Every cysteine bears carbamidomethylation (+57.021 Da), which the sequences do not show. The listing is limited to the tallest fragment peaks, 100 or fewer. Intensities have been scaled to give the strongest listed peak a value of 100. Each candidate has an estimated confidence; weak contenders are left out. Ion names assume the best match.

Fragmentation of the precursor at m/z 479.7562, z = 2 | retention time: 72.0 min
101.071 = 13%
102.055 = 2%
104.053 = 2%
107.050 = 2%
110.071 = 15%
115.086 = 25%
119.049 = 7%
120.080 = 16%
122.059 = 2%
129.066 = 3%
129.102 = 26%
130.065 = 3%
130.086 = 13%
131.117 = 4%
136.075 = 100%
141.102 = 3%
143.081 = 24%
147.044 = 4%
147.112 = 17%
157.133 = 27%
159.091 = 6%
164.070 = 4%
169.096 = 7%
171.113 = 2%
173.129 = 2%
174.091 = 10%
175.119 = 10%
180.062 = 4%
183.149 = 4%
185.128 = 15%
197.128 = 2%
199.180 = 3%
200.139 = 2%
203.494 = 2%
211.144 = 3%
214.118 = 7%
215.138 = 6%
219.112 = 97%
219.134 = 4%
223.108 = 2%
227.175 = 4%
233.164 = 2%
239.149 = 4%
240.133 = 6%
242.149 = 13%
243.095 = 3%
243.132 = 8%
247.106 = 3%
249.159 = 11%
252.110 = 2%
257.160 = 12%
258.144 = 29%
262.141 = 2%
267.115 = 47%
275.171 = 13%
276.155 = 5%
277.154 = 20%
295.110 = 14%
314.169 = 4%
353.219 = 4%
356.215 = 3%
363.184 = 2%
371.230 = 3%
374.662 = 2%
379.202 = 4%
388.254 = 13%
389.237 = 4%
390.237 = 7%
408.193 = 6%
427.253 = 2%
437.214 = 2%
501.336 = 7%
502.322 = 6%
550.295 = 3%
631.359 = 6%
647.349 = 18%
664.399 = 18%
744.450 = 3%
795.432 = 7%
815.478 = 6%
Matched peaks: 147.112 y1 +K; 275.171 y2 +Q; 388.254 y3 +L; 501.336 y4 +L; 664.399 y5 +Y; 295.110 b2 +YM; 129.102 y1-H2O; 130.086 y1-NH3; 257.160 y2-H2O; 258.144 y2-NH3; 371.230 y3-NH3; 267.115 a2; 390.237 int YLL; 408.193 int MYL; 101.071 imm(Q); 104.053 imm(M); 136.075 imm(Y)
Top candidate: YMYLLQK
Probability: 99%
Close rivals: none in contention
Modified residues: none; Molecular formula: C46H71N9O11S; Calculated monoisotopic mass: 957.4994 Da; Precursor error: -1.6 ppm; Matched intensity: 41%; Bond coverage: 5 of 6; Source protein: DNA replication licensing factor MCM7 (MCM7, A0AAV5QGN1); Precursor neutral mass: 957.498 Da; Stretches of unproven order: Y1-M2

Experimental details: Origin (species): Saccharomycopsis capsularis. Conditions of this sample: strain: NRRL Y-17639; genotype: tRNA-Leu(CAG) deletion; material: cells; treatment: sporulation condition; medium: YM agar; time: 24 days at 25 °C. Digested with trypsin. Spectra from Q Exactive, fragmentation method HCD.